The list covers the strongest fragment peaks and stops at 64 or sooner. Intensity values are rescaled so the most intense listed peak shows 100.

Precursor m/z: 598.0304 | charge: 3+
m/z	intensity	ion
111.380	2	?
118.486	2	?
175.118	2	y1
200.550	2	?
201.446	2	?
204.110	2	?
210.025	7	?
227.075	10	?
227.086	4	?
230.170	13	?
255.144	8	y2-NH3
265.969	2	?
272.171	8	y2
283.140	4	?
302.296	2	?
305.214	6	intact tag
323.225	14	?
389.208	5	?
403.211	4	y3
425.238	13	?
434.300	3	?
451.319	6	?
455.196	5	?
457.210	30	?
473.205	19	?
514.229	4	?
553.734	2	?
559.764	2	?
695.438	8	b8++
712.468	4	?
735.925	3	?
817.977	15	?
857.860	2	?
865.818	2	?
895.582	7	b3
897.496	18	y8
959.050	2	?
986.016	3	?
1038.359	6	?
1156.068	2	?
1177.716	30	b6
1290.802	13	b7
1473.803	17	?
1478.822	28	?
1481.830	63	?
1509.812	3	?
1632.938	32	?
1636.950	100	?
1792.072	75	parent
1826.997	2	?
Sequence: [+304.2071]-GK[+304.2071]TPGQIVMPR - near certain, 99%
Chemical formula: C67[13C]14H140N18[15N]4O20S
Theoretical neutral mass: 1791.0686 Da
Organism: Rattus norvegicus

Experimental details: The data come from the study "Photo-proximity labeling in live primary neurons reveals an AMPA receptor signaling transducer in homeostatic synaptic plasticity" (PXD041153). This one is from Rattus norvegicus. Conditions of this sample: material: primary neurons. The digestion used trypsin. The experiment used Orbitrap Exploris 480 as its mass spectrometer. Fragment m/z values are singly charged equivalents where a charge could be assigned, and as recorded otherwise.